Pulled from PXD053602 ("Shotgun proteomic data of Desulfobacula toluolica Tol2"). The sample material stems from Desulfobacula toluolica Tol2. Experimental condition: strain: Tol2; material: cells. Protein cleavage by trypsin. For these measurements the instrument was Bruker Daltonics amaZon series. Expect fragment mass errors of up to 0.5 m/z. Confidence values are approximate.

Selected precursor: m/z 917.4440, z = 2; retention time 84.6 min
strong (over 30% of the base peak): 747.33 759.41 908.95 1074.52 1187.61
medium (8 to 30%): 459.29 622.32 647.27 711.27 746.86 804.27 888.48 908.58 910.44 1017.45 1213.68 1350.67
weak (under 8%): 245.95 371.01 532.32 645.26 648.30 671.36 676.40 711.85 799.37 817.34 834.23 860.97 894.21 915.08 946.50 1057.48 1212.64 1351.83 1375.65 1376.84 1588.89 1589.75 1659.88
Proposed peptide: ILDAAYIGEEHYNVAR [0.99]
Modifications: none | Elemental formula: C82H124N22O26 | Backbone bonds with an ion: 14 of 15 | Species: Desulfobacula toluolica
Peak identities: 1074.52 [y_9]; 759.41 [y_6]; 908.95 [parent-18(2+)]; 747.33 [y_13(2+)]; 1187.61 [y_10]; 888.48 [y_7]; 804.27 [y_14(2+)]; 622.32 [y_5]; 1017.45 [y_8]; 459.29 [y_4]; 711.27 [y_12(2+)]; 647.27 [b_6]; 1350.67 [y_11]; 946.50 [b_9]; 1375.65 [b_12]; 1588.89 [b_14]; 1351.83 [y_11 isotope]; 1659.88 [b_15]; 1376.84 [b_12 isotope]; 648.30 [b_6 isotope]; 817.34 [b_8]; 1212.64 [b_11]; 860.97 [y_15(2+)]; 799.37 [b_8-18]